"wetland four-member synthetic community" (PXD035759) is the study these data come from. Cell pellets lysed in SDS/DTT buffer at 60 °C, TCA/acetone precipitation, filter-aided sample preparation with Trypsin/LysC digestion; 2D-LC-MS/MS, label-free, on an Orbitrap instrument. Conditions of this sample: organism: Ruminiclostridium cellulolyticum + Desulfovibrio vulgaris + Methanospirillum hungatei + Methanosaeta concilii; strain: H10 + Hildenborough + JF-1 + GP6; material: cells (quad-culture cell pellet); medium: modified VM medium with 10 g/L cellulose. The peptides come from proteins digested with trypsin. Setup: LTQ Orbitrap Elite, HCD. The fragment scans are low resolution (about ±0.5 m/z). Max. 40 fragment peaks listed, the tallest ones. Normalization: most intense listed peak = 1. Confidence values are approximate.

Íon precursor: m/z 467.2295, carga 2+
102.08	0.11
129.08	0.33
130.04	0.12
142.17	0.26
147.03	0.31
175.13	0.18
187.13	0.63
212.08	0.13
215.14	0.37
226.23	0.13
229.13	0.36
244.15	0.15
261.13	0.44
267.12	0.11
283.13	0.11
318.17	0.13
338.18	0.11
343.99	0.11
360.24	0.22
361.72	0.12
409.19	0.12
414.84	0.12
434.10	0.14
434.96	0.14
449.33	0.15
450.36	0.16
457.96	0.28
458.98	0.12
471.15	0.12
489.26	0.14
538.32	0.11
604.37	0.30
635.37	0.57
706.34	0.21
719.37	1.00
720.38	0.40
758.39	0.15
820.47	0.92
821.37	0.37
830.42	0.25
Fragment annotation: 147.03: y_1 +K; 261.13: y_2 +N; 360.24: y_3 +V; 489.26: y_4 +E; 604.37: y_5 +D; 719.37: y_6 +D; 820.47: y_7 +T; 215.14: b_2 +LT; 129.08: y_1-H2O; 244.15: y_2-NH3; 187.13: a_2; 720.38: y_6 M+1; 821.37: y_7 M+1
Match: LTDDEVNK
Posterior probability: 0.99
Chemical formula: C38H64N10O17; Monoisotopic mass: 932.4451 Da; Precursor mass error: -0.7 ppm; Matched intensity: 55%; Bonds covered: 7 of 7; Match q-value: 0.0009; From protein: Small ribosomal subunit protein uS13 (rpsM, B8I805); Position in protein: 48-55; Organism: Ruminiclostridium cellulolyticum; Residues whose order the peaks leave open: none